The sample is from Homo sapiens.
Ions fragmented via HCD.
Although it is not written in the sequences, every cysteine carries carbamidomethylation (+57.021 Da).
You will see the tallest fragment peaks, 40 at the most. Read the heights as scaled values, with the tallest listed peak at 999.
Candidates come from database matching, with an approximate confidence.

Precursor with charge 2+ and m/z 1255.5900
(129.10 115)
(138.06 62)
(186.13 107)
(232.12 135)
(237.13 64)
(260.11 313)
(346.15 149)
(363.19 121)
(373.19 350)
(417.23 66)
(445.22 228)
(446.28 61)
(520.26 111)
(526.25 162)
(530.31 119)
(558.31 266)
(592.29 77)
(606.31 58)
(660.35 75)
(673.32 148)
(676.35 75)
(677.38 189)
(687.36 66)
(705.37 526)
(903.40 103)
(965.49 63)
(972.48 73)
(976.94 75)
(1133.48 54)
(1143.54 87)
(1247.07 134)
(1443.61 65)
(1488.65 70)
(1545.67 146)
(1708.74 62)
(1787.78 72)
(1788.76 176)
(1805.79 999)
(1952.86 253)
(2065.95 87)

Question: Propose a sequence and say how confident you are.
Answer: GKCVLFPYGGCQGNGNKFYSEK (prob. 0.99)

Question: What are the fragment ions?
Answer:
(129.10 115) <?>
(138.06 62) <?>
(186.13 107) <?>
(232.12 135) <?>
(237.13 64) <?>
(260.11 313) <CV internal>
(346.15 149) <b3>
(363.19 121) <y3>
(373.19 350) <CVL internal>
(417.23 66) <a4>
(445.22 228) <b4>
(446.28 61) <?>
(520.26 111) <CVLF internal>
(526.25 162) <y4>
(530.31 119) <a5>
(558.31 266) <b5>
(592.29 77) <?>
(606.31 58) <?>
(660.35 75) <?>
(673.32 148) <y5>
(676.35 75) <?>
(677.38 189) <a6>
(687.36 66) <b6-H2O>
(705.37 526) <b6>
(903.40 103) <y16++>
(965.49 63) <b8>
(972.48 73) <y8>
(976.94 75) <y17++>
(1133.48 54) <?>
(1143.54 87) <y10>
(1247.07 134) <precursor-NH3++>
(1443.61 65) <?>
(1488.65 70) <y13>
(1545.67 146) <y14>
(1708.74 62) <y15>
(1787.78 72) <y16-H2O>
(1788.76 176) <y16-NH3>
(1805.79 999) <y16>
(1952.86 253) <y17>
(2065.95 87) <y18>

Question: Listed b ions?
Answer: b3, b4, b5, b6 and b8.